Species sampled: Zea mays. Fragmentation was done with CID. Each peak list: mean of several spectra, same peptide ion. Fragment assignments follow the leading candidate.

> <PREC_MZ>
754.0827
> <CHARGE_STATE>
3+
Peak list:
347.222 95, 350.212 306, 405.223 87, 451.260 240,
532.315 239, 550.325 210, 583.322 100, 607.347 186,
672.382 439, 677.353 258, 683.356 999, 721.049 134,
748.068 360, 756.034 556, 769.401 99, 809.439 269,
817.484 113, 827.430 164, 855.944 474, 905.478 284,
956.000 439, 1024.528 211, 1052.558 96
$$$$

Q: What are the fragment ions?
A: 347.222 y(3), 672.382 y(6), 809.439 y(7), 405.223 y(7) 2+, 1052.558 y(9), 583.322 y(10) 2+, 827.430 y(14) 2+, 855.944 y(15) 2+, 905.478 y(16) 2+, 956.000 y(17) 2+, 1024.528 y(18) 2+, 683.356 y(18) 3+, 721.049 y(19) 3+, 350.212 b(3), 451.260 b(4), 550.325 b(5), 607.347 b(6), 817.484 b(8), 532.315 b(5)-H2O, 748.068 precursor-H2O 3+

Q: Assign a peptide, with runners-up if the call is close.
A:
1. VIHTVGPIYDLDKHPEVSLK | 99%